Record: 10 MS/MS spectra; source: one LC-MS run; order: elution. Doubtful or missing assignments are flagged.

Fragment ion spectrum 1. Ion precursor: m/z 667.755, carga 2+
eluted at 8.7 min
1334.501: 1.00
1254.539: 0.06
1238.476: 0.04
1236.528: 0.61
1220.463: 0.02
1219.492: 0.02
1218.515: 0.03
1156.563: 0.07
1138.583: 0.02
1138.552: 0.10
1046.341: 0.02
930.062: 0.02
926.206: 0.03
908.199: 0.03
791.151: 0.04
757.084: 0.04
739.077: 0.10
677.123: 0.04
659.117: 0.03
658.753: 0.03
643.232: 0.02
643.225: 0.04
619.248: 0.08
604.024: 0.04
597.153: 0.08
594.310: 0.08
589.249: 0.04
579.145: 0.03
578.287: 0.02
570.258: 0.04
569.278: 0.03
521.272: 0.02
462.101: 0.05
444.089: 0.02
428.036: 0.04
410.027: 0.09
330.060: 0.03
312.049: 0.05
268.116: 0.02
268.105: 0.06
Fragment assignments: 594.310 -> y5 | 643.225 -> b5-H3PO4 | 658.753 -> precursor-H2O^2+ | 1046.341 -> b8 | 1334.501 -> precursor
Match: SRSY(ph)S(ph)PAHNR
Certainty: 0.25
Could also be: S(ph)RSYS(ph)PAHNR 0.15; S(ph)RSY(ph)SPAHNR 0.05; other 0.55
Same sequence; the site is what is uncertain.

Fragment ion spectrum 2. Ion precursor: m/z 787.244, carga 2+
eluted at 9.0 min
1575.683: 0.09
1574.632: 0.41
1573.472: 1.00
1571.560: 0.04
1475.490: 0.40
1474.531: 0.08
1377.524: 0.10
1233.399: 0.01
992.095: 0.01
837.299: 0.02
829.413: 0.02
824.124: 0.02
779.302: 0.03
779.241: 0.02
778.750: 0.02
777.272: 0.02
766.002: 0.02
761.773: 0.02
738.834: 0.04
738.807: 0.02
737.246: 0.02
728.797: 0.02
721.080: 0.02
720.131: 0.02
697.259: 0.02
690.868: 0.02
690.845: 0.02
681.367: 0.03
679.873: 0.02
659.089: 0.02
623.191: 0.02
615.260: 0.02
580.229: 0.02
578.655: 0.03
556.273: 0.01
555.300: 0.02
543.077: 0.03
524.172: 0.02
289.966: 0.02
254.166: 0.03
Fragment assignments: 524.172 -> b5-H3PO4 | 837.299 -> y7 | 1573.472 -> precursor
Match: S(ph)HDSDDSDYASS(ph)K
Certainty: 0.20
Could also be: S(ph)HDSDDSDYAS(ph)SK 0.15; S(ph)HDSDDSDY(ph)ASSK 0.10; S(ph)HDSDDS(ph)DYASSK 0.05; other 0.50
Same sequence; the site is what is uncertain.

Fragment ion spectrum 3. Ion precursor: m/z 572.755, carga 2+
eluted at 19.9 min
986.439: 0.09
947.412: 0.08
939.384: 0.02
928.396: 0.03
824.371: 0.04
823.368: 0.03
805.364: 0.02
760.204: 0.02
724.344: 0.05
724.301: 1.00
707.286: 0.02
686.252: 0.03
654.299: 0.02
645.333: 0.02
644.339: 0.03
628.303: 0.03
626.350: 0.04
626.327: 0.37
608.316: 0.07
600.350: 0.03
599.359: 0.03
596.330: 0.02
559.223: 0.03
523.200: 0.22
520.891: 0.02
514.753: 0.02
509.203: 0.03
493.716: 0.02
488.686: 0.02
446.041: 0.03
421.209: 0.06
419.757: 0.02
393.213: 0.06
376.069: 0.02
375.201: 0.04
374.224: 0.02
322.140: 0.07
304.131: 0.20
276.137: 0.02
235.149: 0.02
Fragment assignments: 304.131 -> b3-H2O | 322.140 -> b3 | 393.213 -> a4 | 421.209 -> b4 | 493.716 -> y8^2+ | 523.200 -> y4-NH3 | 626.327 -> y6-H3PO4 | 707.286 -> y6-NH3 | 724.301 -> y6 | 805.364 -> y7-H2O | 823.368 -> y7 | 986.439 -> y8
Match: GTYVPSS(ph)PTR
Certainty: 0.65
Could also be: GTYVPS(ph)SPTR 0.15; GTYVPSSPT(ph)R 0.10
Same sequence; the site is what is uncertain.

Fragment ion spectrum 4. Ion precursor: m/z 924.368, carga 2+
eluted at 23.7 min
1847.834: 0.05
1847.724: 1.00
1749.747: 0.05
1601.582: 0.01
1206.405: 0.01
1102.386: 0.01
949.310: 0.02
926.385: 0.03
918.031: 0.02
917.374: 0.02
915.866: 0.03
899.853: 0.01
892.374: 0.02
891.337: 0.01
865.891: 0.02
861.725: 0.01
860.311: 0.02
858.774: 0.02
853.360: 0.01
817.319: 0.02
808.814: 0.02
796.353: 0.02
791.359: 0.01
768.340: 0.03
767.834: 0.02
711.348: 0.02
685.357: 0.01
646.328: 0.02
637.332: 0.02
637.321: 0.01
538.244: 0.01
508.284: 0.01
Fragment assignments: 508.284 -> y4 | 637.321 -> y5 | 767.834 -> y14-H3PO4^2+ | 892.374 -> precursor-CH4SO^2+ | 915.866 -> precursor-NH3^2+ | 949.310 -> b9 | 1847.724 -> precursor
Match: SQHS(ph)SGNGNDFEM(ox)ITK
Certainty: 0.45
Could also be: SQHSS(ph)GNGNDFEM(ox)ITK 0.40; other 0.15
Same sequence; the site is what is uncertain.

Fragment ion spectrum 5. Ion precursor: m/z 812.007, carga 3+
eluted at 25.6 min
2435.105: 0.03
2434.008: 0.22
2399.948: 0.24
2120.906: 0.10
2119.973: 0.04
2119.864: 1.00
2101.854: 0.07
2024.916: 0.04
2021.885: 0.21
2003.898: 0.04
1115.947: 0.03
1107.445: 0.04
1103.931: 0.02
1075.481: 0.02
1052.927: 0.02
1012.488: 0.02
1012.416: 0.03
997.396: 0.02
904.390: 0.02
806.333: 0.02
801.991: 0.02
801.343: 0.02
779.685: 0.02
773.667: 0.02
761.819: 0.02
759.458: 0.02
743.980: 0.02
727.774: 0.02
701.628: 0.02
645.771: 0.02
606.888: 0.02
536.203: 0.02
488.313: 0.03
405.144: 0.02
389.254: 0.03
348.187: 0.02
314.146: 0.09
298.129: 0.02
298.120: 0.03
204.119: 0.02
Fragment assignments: 298.120 -> b2-NH3 | 389.254 -> y3 | 488.313 -> y4 | 806.333 -> precursor-NH3^3+ | 997.396 -> b8-H2O | 1012.488 -> y9 | 1075.481 -> y19-H3PO4^2+ | 1115.947 -> y19-NH3^2+ | 2021.885 -> y18-H3PO4 | 2101.854 -> y18-H2O | 2119.864 -> y18 | 2434.008 -> precursor
Match: WQPDTEEEYEDS(ph)SGNVVNKK
Certainty: 0.40
Could also be: WQPDTEEEYEDSS(ph)GNVVNKK 0.40; other 0.20
Same sequence; the site is what is uncertain.

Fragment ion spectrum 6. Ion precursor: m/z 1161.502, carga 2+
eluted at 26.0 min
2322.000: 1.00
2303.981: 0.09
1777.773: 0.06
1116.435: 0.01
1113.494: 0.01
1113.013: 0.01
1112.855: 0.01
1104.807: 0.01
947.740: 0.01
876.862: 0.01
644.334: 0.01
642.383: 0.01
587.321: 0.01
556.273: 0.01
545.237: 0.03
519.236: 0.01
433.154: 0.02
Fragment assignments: 545.237 -> b5 | 587.321 -> y5 | 644.334 -> y6 | 1777.773 -> y16 | 2322.000 -> precursor
Match: NEMGIPQQTTS(ph)PENAGPQNTK
Certainty: 0.45
Could also be: NEMGIPQQTT(ph)SPENAGPQNTK 0.10; other 0.45
Same sequence; the site is what is uncertain.

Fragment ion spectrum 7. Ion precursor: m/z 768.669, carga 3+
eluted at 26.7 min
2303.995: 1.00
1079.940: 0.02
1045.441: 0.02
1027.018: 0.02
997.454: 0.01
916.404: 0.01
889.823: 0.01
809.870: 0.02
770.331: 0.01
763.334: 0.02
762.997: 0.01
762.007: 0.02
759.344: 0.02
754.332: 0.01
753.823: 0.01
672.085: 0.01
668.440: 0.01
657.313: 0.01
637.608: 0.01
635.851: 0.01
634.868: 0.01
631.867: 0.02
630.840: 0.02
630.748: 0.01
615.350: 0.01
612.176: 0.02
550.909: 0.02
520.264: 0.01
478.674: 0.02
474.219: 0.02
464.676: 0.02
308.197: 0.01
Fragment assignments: 474.219 -> b4 | 615.350 -> y6 | 630.748 -> b9^2+ | 657.313 -> y11-H3PO4^2+ | 762.997 -> precursor-NH3^3+ | 763.334 -> precursor-NH3^3+ M+1 | 770.331 -> y12^2+ | 2303.995 -> precursor
Match: SKEEYQQT(ph)WYHEGPNSLK
Certainty: 0.45
Could also be: SKEEYQQTWY(ph)HEGPNSLK 0.30; SKEEY(ph)QQTWYHEGPNSLK 0.10; other 0.15
Same sequence; the site is what is uncertain.

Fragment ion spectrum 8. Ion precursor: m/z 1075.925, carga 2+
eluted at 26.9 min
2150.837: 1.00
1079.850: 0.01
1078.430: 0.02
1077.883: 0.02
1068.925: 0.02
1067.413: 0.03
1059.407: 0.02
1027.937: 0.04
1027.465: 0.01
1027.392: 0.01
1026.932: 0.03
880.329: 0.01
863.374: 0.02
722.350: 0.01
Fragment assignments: 880.329 -> y15^2+ | 1026.932 -> precursor-H3PO4^2+ | 1067.413 -> precursor-NH3^2+ | 2150.837 -> precursor
Match: DYLLSES(ph)EDEGDNDGERK
Certainty: 0.30
Could also be: DYLLS(ph)ESEDEGDNDGERK 0.20; DY(ph)LLSESEDEGDNDGERK 0.05; other 0.45
Same sequence; the site is what is uncertain.

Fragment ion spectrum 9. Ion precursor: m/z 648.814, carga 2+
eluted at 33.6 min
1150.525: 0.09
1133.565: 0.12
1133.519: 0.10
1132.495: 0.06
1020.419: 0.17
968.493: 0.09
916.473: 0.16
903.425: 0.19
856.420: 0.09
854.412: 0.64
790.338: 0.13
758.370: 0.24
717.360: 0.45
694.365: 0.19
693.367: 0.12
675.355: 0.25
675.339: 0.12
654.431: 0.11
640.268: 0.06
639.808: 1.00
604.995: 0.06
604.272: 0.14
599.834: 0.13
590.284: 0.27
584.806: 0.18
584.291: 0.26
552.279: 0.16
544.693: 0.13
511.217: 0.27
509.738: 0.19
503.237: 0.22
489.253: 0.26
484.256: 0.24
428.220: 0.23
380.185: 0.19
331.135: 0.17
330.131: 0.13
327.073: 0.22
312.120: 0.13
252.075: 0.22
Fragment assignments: 312.120 -> b3-H2O | 330.131 -> b3 | 484.256 -> y7^2+ | 584.291 -> y9^2+ | 599.834 -> precursor-H3PO4^2+ | 604.272 -> y4 | 639.808 -> precursor-H2O^2+ | 675.339 -> b6-H2O | 693.367 -> b6 | 717.360 -> y5 | 854.412 -> y6 | 1132.495 -> b9-H2O | 1150.525 -> b9
Match: EAELHLTY(ph)LK
Certainty: 0.99

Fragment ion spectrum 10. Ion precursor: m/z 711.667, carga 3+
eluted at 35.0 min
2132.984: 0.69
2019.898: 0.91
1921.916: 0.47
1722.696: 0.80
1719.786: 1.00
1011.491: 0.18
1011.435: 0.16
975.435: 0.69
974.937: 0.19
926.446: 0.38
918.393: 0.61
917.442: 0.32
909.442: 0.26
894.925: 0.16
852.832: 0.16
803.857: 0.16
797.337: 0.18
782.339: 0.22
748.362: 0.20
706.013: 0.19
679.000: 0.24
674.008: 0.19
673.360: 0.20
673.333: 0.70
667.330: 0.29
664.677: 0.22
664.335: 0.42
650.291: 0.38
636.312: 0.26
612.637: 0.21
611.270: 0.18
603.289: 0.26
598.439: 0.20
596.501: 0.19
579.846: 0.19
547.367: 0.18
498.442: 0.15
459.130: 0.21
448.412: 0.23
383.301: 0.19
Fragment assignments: 611.270 -> y10^2+ | 650.291 -> y16^3+ | 679.000 -> precursor-H3PO4^3+ | 797.337 -> y13^2+ | 909.442 -> b16-NH3^2+ | 918.393 -> y15^2+ | 974.937 -> y16^2+ | 1722.696 -> y14 | 1921.916 -> y17-H3PO4 | 2019.898 -> y17 | 2132.984 -> precursor
Match: IALLEEENSRPHTNETS(ph)L
Certainty: 0.35
Could also be: IALLEEENSRPHTNET(ph)SL 0.25; IALLEEENS(ph)RPHTNETSL 0.15; IALLEEENSRPHT(ph)NETSL 0.15
Same sequence; the site is what is uncertain.

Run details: Sampled organism(s): Homo sapiens. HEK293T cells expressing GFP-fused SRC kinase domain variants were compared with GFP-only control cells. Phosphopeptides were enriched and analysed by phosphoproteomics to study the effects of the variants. Experimental condition: strain: HEK293T; material: cell lysate; extract: TiO2 phosphopeptide enrichment. Proteolysis: trypsin.